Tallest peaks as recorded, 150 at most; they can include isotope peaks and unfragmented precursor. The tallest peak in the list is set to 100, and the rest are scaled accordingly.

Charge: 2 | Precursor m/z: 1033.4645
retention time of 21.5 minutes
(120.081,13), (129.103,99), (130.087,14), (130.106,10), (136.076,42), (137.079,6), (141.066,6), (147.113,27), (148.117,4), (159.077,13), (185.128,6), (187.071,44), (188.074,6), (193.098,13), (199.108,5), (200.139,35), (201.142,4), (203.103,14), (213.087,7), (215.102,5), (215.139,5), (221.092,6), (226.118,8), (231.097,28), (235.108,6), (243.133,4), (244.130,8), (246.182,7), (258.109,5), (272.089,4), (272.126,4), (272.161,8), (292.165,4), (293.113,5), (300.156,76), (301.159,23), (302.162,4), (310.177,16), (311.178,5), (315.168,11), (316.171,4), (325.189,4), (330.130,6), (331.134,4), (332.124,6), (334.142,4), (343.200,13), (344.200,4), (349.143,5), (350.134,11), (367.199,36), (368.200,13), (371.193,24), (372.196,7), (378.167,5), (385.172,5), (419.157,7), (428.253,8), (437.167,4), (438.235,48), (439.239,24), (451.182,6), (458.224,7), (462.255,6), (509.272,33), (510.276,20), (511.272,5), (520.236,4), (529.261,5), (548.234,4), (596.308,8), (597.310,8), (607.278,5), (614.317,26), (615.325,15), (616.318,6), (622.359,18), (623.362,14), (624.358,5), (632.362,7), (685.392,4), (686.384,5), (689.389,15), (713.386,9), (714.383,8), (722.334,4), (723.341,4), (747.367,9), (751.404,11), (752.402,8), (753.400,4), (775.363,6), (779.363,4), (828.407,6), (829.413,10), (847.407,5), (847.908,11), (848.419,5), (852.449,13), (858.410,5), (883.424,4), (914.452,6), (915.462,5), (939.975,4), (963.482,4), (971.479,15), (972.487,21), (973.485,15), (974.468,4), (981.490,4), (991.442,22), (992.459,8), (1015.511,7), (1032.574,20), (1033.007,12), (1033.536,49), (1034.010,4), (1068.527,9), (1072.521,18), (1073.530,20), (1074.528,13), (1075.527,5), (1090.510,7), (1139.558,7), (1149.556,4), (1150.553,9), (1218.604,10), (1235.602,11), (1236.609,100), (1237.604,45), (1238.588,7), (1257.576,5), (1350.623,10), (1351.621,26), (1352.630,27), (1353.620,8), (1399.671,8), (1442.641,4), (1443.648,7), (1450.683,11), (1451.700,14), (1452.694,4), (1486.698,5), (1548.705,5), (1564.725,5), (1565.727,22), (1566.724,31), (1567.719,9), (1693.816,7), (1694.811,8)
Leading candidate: TEFSDSYPASEYGGLTDVK
Confidence: 0.99
PTMs: none; Formula: C91H132N20O35; Calculated monoisotopic mass: 2064.9164 Da; Intensity explained: 30%; Bond coverage: 14 of 18; Source protein: Long-chain fatty acid transport protein (VC_1043, Q9KT62); Organism: Vibrio cholerae; Measured neutral mass: 2064.914 Da
Ions assigned:
m/z 120.081: Imm-F
m/z 129.103: y1-H2O
m/z 130.087: y1-NH3
m/z 130.106: y1-H2O iso1
m/z 136.076: Imm-Y
m/z 137.079: Imm-Y iso1
m/z 147.113: y1
m/z 148.117: y1 iso1
m/z 203.103: a2
m/z 213.087: b2-H2O
m/z 231.097: b2
m/z 246.182: y2
m/z 272.161: internal-GLT
m/z 332.124: internal-FSD-H2O
m/z 343.200: y3-H2O
m/z 344.200: y3-H2O iso1
m/z 350.134: internal-FSD
m/z 378.167: b3
m/z 385.172: internal-PASE
m/z 437.167: internal-FSDS
m/z 451.182: internal-ASEY
m/z 462.255: y4
m/z 548.234: internal-PASEY
m/z 632.362: y6
m/z 689.389: y7
m/z 852.449: y8
m/z 963.482: y9-H2O
m/z 981.490: y9
m/z 1068.527: y10
m/z 1139.558: y11
m/z 1218.604: y12-H2O
m/z 1236.609: y12
m/z 1237.604: y12 iso1
m/z 1399.671: y13
m/z 1486.698: y14

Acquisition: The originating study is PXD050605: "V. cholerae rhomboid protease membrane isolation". The sample was prepared from Vibrio cholerae O1 biovar El Tor str. N16961. Membrane fractions of Vibrio cholerae wild type, a glpG deletion mutant and an rssP insertion mutant were compared by label-free proteomics. The aim was to find proteins that need the rhomboid proteases GlpG or RssP for membrane localization. Cells lysed by French Press, membranes pelleted by ultracentrifugation, SDS-PAGE gel cut into 10 bands, in-gel trypsin digestion, nanoLC-MS/MS on Orbitrap Fusion Lumos, data-dependent acquisition. Conditions of this sample: strain: N16961; material: membrane fraction; fraction: gel band 10. The digesting enzyme was trypsin. Instrument for these spectra: Orbitrap Fusion Lumos.